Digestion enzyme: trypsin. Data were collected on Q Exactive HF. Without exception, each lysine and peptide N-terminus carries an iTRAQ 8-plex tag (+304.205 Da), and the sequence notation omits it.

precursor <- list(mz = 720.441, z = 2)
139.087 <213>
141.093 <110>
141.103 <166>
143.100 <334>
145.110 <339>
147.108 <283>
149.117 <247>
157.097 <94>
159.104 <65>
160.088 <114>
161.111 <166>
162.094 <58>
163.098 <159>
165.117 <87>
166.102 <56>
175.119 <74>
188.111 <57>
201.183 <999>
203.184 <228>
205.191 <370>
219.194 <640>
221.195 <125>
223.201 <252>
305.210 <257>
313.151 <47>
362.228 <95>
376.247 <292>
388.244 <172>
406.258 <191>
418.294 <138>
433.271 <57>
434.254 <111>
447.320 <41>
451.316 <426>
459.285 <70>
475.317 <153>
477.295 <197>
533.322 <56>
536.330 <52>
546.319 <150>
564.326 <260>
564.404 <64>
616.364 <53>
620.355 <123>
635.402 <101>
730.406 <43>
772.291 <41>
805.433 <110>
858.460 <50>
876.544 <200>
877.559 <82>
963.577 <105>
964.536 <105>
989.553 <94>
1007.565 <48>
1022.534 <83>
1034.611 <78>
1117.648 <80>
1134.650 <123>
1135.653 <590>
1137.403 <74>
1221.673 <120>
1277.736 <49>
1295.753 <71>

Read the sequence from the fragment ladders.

At charge 2+, a precursor m/z of 720.441 gives a neutral mass of 1438.867 Da.

The y series goes from the C-terminus, and its starting value is water plus a proton (19.018):
y1 451.316: +432.298 = K(+304.21)
y2 564.404: +113.088 = L/I
y(n) 876.544: +312.140 = a stretch that the mass alone does not identify
y(n) 963.577: +87.033 = S
y(n) 1034.611: +71.034 = A
MH+ minus the last y ion: 405.26 = T with the terminal +304.21

We read the b series from the N-terminus, starting from a proton (1.007):
b1 406.258: +405.251 = T with the terminal +304.21
b2 477.295: +71.037 = A
b3 564.326: +87.031 = S
b(n) 989.553: +425.227 = a stretch that the mass alone does not identify
From the final b ion to the full peptide (MH+, water subtracted): 432.31 = K(+304.21)

Reading, N- to C-terminus: TAS[312.140]LK (unresolved stretches are given as masses). L = Leu or Ile.

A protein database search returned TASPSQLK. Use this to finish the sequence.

PSQ weighs 312.143, for the gap of 312.140.
Total: 1438.861 Da calculated, 1438.867 Da from the precursor.

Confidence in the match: 0.90
Ions assigned:
451.316  y1
564.326  b3
305.210  tag ion
876.544  y5
477.295  b2
406.258  b1
546.319  b3-H2O
963.577  y6
989.553  b7
1034.611  y7
459.285  b2-H2O
564.404  y2
536.330  a3
858.460  b6-H2O
730.406  b5-H2O
Probable co-eluting peptide: ISDANPSK [z=2] - b3 620.355, y3 635.402, b5 805.433, y7 1022.534